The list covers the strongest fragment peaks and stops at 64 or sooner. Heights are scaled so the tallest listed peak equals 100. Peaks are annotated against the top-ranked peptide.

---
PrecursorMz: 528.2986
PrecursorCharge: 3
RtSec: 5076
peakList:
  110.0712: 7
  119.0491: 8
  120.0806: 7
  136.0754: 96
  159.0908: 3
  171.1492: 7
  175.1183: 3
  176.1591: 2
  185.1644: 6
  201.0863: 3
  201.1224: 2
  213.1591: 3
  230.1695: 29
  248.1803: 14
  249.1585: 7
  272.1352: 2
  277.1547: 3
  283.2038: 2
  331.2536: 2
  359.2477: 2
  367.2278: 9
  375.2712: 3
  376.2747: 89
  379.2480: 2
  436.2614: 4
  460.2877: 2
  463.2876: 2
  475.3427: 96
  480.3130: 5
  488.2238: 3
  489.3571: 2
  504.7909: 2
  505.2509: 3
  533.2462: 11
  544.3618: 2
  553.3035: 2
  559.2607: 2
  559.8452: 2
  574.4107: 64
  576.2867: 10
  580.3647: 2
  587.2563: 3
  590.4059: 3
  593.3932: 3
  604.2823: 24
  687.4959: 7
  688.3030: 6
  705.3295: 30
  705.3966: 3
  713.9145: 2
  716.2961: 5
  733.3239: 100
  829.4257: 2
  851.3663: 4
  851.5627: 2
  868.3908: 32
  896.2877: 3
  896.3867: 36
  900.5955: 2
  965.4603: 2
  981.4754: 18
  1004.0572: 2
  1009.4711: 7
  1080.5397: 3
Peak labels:
y1 +K(+229.16)	376.2747
y2 +V	475.3427
y3 +V	574.4107
y4 +I	687.4959
b2 +RD	272.1352
b5 +GGF	533.2462
b6 +A	604.2823
b7 +E	733.3239
b8 +Y	896.3867
b9 +I	1009.4711
y1-NH3	359.2477
b6-NH3	587.2563
b7-NH3	716.2961
a5	505.2509
a6	576.2867
a7	705.3295
a8	868.3908
a9	981.4754
internal IV-CO	185.1644
internal AE	201.0863
internal IV	213.1591
internal YI-CO	249.1585
internal YI	277.1547
imm(F)	120.0806
imm(Y)	136.0754
cleaved tag	230.1695
First choice: RDGGFAEYIVVK(+229.16)
Confidence in the match: high
Elemental formula: C70[13C]4H116N17[15N]O20
Backbone bonds with an ion: 8 of 11
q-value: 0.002
Measured neutral mass: 1581.874 Da
Order taken from the database: R1-D2, G3-F5

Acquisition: Proteins were proteolysed with trypsin.